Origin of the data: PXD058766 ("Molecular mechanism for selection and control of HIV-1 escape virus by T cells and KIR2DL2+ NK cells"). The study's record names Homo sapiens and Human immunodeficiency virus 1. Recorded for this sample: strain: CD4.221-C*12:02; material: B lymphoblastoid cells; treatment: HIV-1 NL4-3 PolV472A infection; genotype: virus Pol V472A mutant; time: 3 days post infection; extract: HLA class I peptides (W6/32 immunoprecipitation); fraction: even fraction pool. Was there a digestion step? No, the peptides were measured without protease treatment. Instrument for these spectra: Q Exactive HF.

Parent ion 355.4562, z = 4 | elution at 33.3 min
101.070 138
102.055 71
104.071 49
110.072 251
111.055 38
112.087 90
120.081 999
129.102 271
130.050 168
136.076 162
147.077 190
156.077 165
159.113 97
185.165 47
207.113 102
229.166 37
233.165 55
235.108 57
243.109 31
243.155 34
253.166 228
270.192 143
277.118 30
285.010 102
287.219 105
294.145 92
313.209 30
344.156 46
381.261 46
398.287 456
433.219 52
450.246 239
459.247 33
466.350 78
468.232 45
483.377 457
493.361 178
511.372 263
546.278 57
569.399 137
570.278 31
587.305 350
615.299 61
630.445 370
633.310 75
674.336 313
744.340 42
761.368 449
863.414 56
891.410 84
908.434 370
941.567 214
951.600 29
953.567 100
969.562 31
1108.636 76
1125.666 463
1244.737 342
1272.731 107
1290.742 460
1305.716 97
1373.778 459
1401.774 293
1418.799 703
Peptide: LRKLFSSHRFQ
Match probability: 0.99
Mods: none; Calculated mass: 1417.7943 Da; Precursor error: +1.0 ppm; Intensity explained: 69%; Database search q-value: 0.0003; Source protein: Voltage-gated hydrogen channel 1 (HVCN1, Q96D96); Protein positions: 92-102; Stretches of unproven order: none
Annotated peaks: 120.081 is imm. F, 1418.799 is precursor, 1125.666 is b9, 483.377 is a4, 398.287 is b3, 761.368 is y6, 908.434 is y7, 587.305 is y4, 1244.737 is a10, 674.336 is y5, 511.372 is b4, 110.072 is imm. H, 450.246 is y3, 253.166 is b2-NH3, 941.567 is a8, 147.077 is y1, 493.361 is b4-H2O, 130.050 is y1-NH3, 270.192 is b2, 101.070 is imm. Q, 1272.731 is b10, 207.113 is internal FS-CO, 1305.716 is y10, 294.145 is y2, 112.087 is imm. R-NH3, 891.410 is y7-NH3, 1108.636 is b9-NH3, 235.108 is internal FS, 433.219 is y3-NH3, 381.261 is b3-NH3, 468.232 is internal SSHR, 744.340 is y6-NH3, 969.562 is b8, 570.278 is y4-NH3, 277.118 is y2-NH3